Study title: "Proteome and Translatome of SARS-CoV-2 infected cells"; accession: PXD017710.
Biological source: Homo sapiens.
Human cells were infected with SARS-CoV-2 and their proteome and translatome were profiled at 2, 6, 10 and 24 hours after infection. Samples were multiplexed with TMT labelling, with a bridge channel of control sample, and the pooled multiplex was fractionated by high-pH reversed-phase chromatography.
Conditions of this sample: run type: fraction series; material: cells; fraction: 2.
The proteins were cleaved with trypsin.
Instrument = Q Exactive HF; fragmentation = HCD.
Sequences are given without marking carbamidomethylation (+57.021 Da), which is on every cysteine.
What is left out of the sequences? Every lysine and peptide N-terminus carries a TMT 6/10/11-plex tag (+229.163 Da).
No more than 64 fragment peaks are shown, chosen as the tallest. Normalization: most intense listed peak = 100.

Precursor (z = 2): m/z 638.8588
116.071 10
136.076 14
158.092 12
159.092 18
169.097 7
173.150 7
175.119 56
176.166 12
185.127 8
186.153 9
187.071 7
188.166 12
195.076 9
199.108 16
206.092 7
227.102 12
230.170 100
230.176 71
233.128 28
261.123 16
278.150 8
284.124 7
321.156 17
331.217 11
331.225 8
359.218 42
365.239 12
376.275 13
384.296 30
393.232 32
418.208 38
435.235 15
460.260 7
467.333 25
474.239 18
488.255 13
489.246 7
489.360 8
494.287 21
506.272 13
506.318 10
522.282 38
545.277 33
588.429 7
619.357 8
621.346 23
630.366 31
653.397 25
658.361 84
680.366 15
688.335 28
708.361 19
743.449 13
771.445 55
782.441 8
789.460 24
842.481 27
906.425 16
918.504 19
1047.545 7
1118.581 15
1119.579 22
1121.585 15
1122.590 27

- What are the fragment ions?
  [(175.119, "y1"), (435.235, "y3"), (506.272, "y4"), (619.357, "y5"), (789.460, "y7"), (918.504, "y8"), (488.255, "b2"), (545.277, "b3"), (658.361, "b4"), (771.445, "b5"), (842.481, "b6"), (158.092, "y1-NH3"), (321.156, "y2-NH3"), (418.208, "y3-NH3"), (489.246, "y4-NH3"), (331.217, "a1"), (460.260, "a2"), (630.366, "a4"), (743.449, "a5"), (136.076, "imm. Y"), (230.170, "tag ion")]

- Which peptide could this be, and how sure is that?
  EEGLLAPYR - 99%

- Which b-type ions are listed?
  b2, b3, b4, b5 and b6.

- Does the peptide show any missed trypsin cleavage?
  None were missed.

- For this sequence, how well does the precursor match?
  Using the theoretical m/z of 638.8586, one obtains an error of +0.4 ppm.

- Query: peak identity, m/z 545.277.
  That's b3 at m/z 545.277, in other words the first 3 residues (EEG), charge 1+.